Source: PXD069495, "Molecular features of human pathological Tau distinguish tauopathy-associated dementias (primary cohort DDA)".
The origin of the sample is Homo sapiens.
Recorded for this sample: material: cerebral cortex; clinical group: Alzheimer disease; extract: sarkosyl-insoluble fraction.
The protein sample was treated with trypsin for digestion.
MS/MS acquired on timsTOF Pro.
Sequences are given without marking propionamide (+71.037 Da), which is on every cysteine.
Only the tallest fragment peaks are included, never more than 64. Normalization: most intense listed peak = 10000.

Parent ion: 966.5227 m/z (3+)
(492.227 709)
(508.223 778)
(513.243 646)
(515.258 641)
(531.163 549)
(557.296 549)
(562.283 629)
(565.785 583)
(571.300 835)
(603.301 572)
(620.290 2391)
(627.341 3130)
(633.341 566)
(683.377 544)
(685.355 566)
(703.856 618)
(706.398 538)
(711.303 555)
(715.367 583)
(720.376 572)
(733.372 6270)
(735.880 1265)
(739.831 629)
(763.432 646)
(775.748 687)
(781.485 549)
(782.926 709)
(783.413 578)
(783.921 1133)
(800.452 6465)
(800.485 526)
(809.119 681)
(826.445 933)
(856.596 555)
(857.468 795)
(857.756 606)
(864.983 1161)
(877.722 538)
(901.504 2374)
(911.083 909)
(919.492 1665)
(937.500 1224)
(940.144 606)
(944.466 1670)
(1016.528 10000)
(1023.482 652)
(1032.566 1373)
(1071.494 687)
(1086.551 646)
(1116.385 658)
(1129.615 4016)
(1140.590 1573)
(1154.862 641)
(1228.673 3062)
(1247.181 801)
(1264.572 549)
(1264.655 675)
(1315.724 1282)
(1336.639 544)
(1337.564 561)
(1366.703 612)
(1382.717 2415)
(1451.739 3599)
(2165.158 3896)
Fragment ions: 800.452 [y8]; 901.504 [y9]; 1016.528 [y10]; 1129.615 [y11]; 1228.673 [y12]; 1315.724 [y13]; 2165.158 [y21]; 492.227 [b4]; 620.290 [b5]; 733.372 [b6]; 944.466 [b8]; 1140.590 [b10]; 1382.717 [b12]; 706.398 [y14-NH3++]; 715.367 [b6-H2O]; 1451.739 [b13-H2O]
Best candidate: FVCAQLPNPVLESISVIDTPGILSGEK
Certainty: 0.90
Monoisotopic mass: 2896.5256 Da; Error: +7.1 ppm; Explained intensity: 58%; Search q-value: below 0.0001; Source protein: EH domain-containing protein 3 (EHD3, Q9NZN3); Location: 136-162; Taxon: Homo sapiens; Order not fixed by the main ion series: F1-A4, P7-N8, P9-V10, L11-E12, S13-I14, P20-K27